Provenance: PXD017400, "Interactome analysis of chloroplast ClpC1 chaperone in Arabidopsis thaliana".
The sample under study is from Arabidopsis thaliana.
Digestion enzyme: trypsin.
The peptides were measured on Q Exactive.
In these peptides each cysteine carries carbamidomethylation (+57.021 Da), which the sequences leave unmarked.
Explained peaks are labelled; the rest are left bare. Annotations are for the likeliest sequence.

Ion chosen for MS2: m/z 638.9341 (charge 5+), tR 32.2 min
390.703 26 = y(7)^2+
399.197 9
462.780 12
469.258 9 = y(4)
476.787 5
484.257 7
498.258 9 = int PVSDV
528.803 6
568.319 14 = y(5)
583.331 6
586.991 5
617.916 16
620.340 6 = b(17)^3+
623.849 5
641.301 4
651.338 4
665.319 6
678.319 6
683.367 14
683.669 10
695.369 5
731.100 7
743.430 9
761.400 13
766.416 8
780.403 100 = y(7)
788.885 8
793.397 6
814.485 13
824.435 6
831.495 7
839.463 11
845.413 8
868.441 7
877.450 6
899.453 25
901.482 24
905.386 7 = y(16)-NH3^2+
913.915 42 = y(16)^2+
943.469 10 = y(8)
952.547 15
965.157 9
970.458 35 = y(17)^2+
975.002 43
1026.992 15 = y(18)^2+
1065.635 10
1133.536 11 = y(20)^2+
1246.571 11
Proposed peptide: LSVPVSDVKNVIIWGNHSSSQYPDVNHAK
Conf.: fairly high, 90%
Modifications: none; Formula: C142H220N40O44; Precursor error: +4.2 ppm; Matched intensity: 44%; Bond coverage: 9 of 28; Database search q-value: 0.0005; Measured neutral mass: 3189.634 Da